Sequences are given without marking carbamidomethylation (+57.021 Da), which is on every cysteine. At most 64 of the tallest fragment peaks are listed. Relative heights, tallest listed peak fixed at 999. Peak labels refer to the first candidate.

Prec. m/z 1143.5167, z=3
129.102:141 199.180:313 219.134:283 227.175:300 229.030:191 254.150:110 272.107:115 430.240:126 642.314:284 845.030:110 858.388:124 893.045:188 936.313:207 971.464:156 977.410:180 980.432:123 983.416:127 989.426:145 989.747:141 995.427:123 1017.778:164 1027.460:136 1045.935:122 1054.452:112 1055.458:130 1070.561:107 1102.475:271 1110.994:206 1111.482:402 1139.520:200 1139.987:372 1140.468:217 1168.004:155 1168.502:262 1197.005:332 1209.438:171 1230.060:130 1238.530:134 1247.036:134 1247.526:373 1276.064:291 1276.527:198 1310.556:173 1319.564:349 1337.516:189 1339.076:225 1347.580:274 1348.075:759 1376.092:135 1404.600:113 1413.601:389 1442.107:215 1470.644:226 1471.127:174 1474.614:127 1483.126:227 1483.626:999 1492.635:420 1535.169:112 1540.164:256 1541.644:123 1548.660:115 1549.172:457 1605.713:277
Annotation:
y2 219.134
b7 936.313
b9 1209.438
b10 1337.516
b18²⁺ 1111.482
b19²⁺ 1139.987
b20²⁺ 1168.502
b21²⁺ 1197.005
b22²⁺ 1247.526
b23²⁺ 1276.064
b24²⁺ 1319.564
b25²⁺ 1348.075
b26²⁺ 1413.601
b27²⁺ 1442.107
b28²⁺ 1492.635
b29²⁺ 1549.172
b30²⁺ 1605.713
b17-H2O²⁺ 1045.935
b18-H2O²⁺ 1102.475
b22-H2O²⁺ 1238.530
b24-H2O²⁺ 1310.556
b25-H2O²⁺ 1339.076
b26-H2O²⁺ 1404.600
b28-H2O²⁺ 1483.626
b29-H2O²⁺ 1540.164
Proposed sequence: KECENCDCLQGFQ[Deamidated]LTHSLGGGTGSGMGTLLIS
Probability: 0.60
Runners-up: KECENCDCLQ[Deamidated]GFQLTHSLGGGTGSGMGTLLIS (prob. 0.10)

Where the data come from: In terms of species, the sample is from Homo sapiens. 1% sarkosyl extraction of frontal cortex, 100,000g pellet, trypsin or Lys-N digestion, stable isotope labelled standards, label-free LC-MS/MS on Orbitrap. Sample details: material: frontal cortex; clinical group: Alzheimer's disease. Cleaved with Lys-N. Instrument: Orbitrap Eclipse; fragmentation: HCD.